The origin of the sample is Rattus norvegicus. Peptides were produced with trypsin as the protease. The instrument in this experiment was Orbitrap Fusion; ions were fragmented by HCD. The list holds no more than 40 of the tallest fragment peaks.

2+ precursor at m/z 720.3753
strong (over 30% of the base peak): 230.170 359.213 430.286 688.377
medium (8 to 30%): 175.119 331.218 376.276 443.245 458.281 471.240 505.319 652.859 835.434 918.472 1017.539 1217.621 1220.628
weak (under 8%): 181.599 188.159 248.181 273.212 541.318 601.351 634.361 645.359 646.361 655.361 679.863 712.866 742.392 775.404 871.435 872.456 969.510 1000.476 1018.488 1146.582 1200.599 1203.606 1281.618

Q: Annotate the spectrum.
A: 376.28 [y1] | 505.32 [y2] | 634.36 [y3] | 835.43 [y5] | 359.21 [b1] | 458.28 [b2] | 918.47 [y6-CH4SO] | 1017.54 [y7-CH4SO] | 541.32 [b3-CH4SO] | 655.36 [b4-CH4SO] | 742.39 [b5-CH4SO] | 871.44 [b6-CH4SO] | 1000.48 [b7-CH4SO] | 331.22 [a1] | 430.29 [a2] | 688.38 [parent-CH4SO++] | 230.17 [intact tag]

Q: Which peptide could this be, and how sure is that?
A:
#1 [+229.1629]-EVM[+15.9949]NSEEK[+229.1629], 99%